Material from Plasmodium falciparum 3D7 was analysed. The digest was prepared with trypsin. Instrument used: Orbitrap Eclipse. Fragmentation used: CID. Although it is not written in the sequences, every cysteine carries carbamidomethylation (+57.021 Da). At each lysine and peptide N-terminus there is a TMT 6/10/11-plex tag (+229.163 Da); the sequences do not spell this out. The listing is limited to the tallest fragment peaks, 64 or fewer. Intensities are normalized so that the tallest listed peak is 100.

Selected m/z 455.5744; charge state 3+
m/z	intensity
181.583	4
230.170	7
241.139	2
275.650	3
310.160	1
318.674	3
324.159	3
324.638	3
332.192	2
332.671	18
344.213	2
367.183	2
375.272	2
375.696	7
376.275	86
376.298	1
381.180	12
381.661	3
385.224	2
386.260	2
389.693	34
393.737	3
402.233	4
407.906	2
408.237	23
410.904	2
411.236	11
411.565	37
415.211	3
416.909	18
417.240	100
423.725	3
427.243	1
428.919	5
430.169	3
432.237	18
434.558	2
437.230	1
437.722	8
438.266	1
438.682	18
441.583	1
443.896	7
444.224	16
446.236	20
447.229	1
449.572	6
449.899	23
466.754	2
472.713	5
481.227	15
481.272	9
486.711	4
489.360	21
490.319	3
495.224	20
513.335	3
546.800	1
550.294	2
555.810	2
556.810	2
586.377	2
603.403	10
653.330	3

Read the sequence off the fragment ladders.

Given a precursor m/z of 455.5744 and a charge of 3+, the neutral mass equals 1363.701 Da.

y-ion ladder, read starting at the C-terminus, from H2O plus a proton (19.018):
y1 376.275: +357.257 = K(+229.16)
y2 489.360: +113.085 = L/I
y3 603.403: +114.043 = N
Subtracting the last y ion from MH+: 761.31 = residues not identified by this step

b ladder as read from the N-terminus, with a proton (1.007) as the base:
b1 344.213: +343.206 = N with the terminal +229.16
b2 481.272: +137.059 = H

From b 481.272, y 603.403 and the neutral mass: 281.04 = residues not identified by this step

These singly charged ions give only part of the sequence: NH<281.04>NLK. Read L as L or I.

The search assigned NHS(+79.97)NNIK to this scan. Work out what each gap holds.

- S(+79.97)N: calculated 281.041, observed 281.04
Its calculated mass is 1363.702 Da, and the precursor gives 1363.701.

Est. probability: 0.90
Lower-ranked matches: NHS(+79.97)NNLK: 0.05
Ions assigned, assuming the first: whole tag 230.170, b2^2 241.139, b3-98^2 275.650, b3^2 324.638, b4-98^2 332.671, b1 344.213, y1 376.275, b4^2 381.661, b5-98^2 389.693, y5-98^2 393.737, b5-17^2 430.169, b5^2 438.682, b6-98^2 446.236, parent-18^3 449.572, parent-17^3 449.899, b2 481.272, b6-17^2 486.711, y2 489.360, b6^2 495.224, b3-98 550.294, y3-17 586.377, y3 603.403